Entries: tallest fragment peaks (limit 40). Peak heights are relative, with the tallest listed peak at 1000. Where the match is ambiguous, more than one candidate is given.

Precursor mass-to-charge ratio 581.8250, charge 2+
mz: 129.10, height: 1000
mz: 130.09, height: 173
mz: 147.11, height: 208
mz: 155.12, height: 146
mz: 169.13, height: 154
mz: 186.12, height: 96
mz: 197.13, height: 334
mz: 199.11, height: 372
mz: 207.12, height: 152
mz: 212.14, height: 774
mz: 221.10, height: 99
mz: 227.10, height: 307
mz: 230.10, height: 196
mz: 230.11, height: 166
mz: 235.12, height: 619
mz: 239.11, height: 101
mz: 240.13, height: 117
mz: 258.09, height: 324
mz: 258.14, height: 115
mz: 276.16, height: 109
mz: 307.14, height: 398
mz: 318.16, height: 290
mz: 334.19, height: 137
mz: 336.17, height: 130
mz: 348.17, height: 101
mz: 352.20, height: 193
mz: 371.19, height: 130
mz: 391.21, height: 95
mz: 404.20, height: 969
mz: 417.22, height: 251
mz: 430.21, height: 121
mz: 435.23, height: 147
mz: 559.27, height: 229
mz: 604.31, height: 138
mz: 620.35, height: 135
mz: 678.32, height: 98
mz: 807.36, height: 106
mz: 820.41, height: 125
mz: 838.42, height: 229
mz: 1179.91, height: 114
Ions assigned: 129.10 is y1-18 | 130.09 is y1-17 | 147.11 is y1 | 169.13 is a2 | 197.13 is b2 | 307.14 is y2 | 318.16 is internal PHT-18 | 336.17 is internal PHT | 371.19 is y6^2 | 404.20 is y3 | 435.23 is internal PHTV | 604.31 is y5 | 820.41 is y7-18 | 838.42 is y7
ID: [Delta:H(2)C(2)]-IGKPHTVPC[Carbamidomethyl]K
Posterior probability: 85%
Other contenders: none
Explained intensity: 46%
Bond coverage: 7 of 9
Protein match: Small ribosomal subunit protein uS5 (RPS2, P15880)
Taxon: Homo sapiens
Measured neutral mass: 1161.635 Da
Order not shown by the fragments: I1-G2, T6-V7

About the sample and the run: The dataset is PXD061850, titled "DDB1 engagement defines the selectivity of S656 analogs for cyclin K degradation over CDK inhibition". Organism: Homo sapiens. OCI-AML5 cells treated with DMSO or 8 µM S656 for 5 h, lysed in Triton X-100 buffer, trypsin digested; Q Exactive HF with FAIMS stepping six compensation voltages, m/z 540-661 window; PEAKS X Pro and DEP analysis. Digestion of the proteins employed trypsin. The peptide ions were fragmented by HCD; the mass spectrometer was Q Exactive HF.